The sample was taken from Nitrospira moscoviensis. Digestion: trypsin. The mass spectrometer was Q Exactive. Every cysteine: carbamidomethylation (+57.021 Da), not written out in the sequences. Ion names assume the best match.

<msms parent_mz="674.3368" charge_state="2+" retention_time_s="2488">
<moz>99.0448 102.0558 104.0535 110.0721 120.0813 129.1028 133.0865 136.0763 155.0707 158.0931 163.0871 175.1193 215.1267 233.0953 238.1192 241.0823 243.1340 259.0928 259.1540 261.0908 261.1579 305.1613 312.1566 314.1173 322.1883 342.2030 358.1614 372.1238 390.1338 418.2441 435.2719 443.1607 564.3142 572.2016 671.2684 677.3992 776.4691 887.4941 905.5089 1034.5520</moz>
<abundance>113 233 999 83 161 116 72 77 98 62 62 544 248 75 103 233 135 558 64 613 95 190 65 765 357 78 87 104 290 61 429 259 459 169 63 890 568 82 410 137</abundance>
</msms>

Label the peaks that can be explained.
175.1193 → y(1)
322.1883 → y(2)
435.2719 → y(3)
564.3142 → y(4)
677.3992 → y(5)
776.4691 → y(6)
905.5089 → y(7)
1034.5520 → y(8)
314.1173 → b(3)
443.1607 → b(4)
572.2016 → b(5)
671.2684 → b(6)
158.0931 → y(1)-NH3
305.1613 → y(2)-NH3
418.2441 → y(3)-NH3
887.4941 → y(7)-H2O
233.0953 → int(ME-CO)
241.0823 → int(EE-H2O)
243.1340 → int(LE)
259.0928 → int(EE)
261.0908 → int(ME)
261.1579 → int(LF)
342.2030 → int(EVL)
358.1614 → int(EEV)
372.1238 → int(MEE-H2O)
390.1338 → int(MEE)
102.0558 → imm(E)
104.0535 → imm(M)
120.0813 → imm(F)

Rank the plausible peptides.
(pyro)-QAMEEVLELFR (prob. 99%)